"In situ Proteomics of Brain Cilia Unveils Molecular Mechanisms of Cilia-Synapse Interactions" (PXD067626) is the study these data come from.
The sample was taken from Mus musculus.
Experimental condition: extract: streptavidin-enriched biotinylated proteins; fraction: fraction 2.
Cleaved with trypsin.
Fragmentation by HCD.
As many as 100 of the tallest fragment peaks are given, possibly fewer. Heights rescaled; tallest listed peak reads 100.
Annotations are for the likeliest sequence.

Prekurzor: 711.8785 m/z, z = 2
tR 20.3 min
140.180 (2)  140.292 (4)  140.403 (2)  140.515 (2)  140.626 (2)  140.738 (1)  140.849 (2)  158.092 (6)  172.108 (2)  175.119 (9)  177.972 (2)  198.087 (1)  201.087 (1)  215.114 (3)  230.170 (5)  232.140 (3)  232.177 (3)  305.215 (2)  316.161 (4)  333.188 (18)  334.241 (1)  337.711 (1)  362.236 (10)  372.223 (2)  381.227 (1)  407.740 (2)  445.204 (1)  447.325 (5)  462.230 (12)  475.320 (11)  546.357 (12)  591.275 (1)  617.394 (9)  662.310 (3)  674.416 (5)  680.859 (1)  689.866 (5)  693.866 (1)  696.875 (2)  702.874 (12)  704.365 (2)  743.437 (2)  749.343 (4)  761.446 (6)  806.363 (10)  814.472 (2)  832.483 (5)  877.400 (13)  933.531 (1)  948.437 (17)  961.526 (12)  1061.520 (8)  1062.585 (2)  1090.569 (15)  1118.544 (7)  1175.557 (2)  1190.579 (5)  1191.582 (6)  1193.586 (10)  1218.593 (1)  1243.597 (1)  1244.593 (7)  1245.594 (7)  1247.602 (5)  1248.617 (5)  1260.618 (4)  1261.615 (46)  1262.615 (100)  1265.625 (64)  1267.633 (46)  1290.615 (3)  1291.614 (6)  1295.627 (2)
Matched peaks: y1 at 175.119; y2 at 232.140; y3 at 333.188; y4 at 462.230; y5 at 591.275; y6 at 662.310; y7 at 749.343; y8 at 806.363; y9 at 877.400; y10 at 948.437; y11 at 1061.520; b1 at 362.236; b2 at 475.320; b3 at 546.357; b4 at 617.394; b5 at 674.416; b6 at 761.446; b7 at 832.483; b8 at 961.526; b9 at 1090.569; y1-NH3 at 158.092; y2-NH3 at 215.114; y3-NH3 at 316.161; y4-NH3 at 445.204; b6-H2O at 743.437; b7-H2O at 814.472; a1 at 334.241; a2 at 447.325; a8 at 933.531; p-H2O++ at 702.874; intact tag at 305.215
Best candidate: [TMTpro]-GLAAGSAEETGR - 99%
Molecular formula: C52[13C]7H100N16[15N]2O22 | Error: -0.7 ppm | Cleavages seen: 11 of 11 | Protein: LanC-like protein 2 (Lancl2, Q9JJK2) | Neutral mass: 1421.742 Da | Peptide ends: one end was not made by the enzyme | Order taken from the database: none